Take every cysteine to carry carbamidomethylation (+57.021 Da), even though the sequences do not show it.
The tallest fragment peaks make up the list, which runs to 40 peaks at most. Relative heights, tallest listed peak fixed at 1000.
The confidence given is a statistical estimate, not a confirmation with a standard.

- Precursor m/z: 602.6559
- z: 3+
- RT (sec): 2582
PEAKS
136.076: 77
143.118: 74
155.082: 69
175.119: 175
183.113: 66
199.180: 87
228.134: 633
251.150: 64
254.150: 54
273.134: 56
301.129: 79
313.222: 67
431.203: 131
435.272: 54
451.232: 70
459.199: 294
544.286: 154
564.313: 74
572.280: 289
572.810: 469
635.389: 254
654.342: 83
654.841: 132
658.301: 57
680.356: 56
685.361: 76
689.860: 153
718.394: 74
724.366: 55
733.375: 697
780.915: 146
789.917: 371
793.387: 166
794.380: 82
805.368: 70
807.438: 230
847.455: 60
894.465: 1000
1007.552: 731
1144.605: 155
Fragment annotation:
- y1 +R, 175.119
- y3 +FL, 435.272
- y5 +SL, 635.389
- y7 +GD, 807.438
- y8 +S, 894.465
- y9 +L, 1007.552
- y10 +H, 1144.605
- y10^2+, 572.810
- y11^2+ +Y, 654.342
- y12^2+ +A, 689.860
- y13^2+ +S, 733.375
- y14^2+ +L, 789.917
- b3 +GGL, 228.134
- y13-H2O^2+, 724.366
- y14-H2O^2+, 780.915
- internal-HL, 251.150
- internal-YH-CO, 273.134
- internal-YH, 301.129
- internal-SAYH, 459.199
- imm. Y, 136.076
- y11^2+ isotope, 654.841
Putative IDs:
* GGLLSAYHLSGDSLFLR (prob. 99%)
Mods: none
Chemical formula: C82H128N22O24
Share of listed intensity explained: 77%
Precursor neutral mass: 1804.946 Da

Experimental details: This one is from Homo sapiens. Conditions of this sample: run type: fraction series; strain: Hep3B; material: cells; health: hepatocellular carcinoma; method: Q Exactive, data-dependent LC-MS/MS; fraction: fraction 17. The data were collected using HCD fragmentation.